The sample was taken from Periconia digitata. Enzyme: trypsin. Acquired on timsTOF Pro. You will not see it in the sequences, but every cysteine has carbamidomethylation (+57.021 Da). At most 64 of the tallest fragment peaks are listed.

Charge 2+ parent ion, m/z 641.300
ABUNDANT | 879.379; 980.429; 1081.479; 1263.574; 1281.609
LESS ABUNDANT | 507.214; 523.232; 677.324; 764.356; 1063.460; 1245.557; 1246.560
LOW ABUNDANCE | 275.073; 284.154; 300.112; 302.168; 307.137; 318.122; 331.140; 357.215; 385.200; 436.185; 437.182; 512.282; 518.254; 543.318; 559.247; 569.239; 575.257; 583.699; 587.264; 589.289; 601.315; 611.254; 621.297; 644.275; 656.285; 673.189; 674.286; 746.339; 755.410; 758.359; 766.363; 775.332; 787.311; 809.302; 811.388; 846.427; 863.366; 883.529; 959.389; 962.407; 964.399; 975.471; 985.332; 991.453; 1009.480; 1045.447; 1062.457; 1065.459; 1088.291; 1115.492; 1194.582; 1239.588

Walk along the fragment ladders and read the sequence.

The precursor is at m/z 641.300, its charge is 2+, and its neutral mass is 1280.585 Da.

y series from the C-terminal end, starting value H2O + H+ (19.018):
y? 436.185: +417.167 = a gap, not read here
y? 507.214: +71.029 = A
y? 677.324: +170.110 = a gap consistent with A + V, or G + L/I
y? 764.356: +87.032 = S
y? 879.379: +115.023 = D
y? 980.429: +101.050 = T
y? 1081.479: +101.050 = T
y? 1194.582: +113.103 = L/I
MH+ minus the last y ion: 87.01 = S

Starting from a proton (1.007), the b series reads from the N-terminus:
b? 302.168: +301.161 = a gap, not read here
b? 518.254: +216.086 = a gap consistent with D + T, or E + S
b? 846.427: +328.173 = a gap, not read here
b? 975.471: +129.044 = E
End of the b ladder to MH+ - H2O: 288.11 = a gap consistent with C(+57.02) + K

Sequence with mass gaps: SLTTDS<gap 170.110>AE<gap 288.11>. Any L could be I.

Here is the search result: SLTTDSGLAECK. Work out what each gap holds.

GL accounts for the 170.110 gap (calc. 170.106).
C(cam)K accounts for the 288.11 gap (calc. 288.126).
Peptide mass: 1280.592 Da (calculated).

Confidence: secure, 99%
Assignments: b3 = 302.168, y3 = 436.185, y4 = 507.214, b5 = 518.254, b6-H2O = 587.264, y6 = 677.324, y7-H2O = 746.339, y7 = 764.356, b9 = 846.427, y8 = 879.379, y9-H2O = 962.407, b10 = 975.471, y9 = 980.429, y10-H2O = 1063.460, y10 = 1081.479, y11 = 1194.582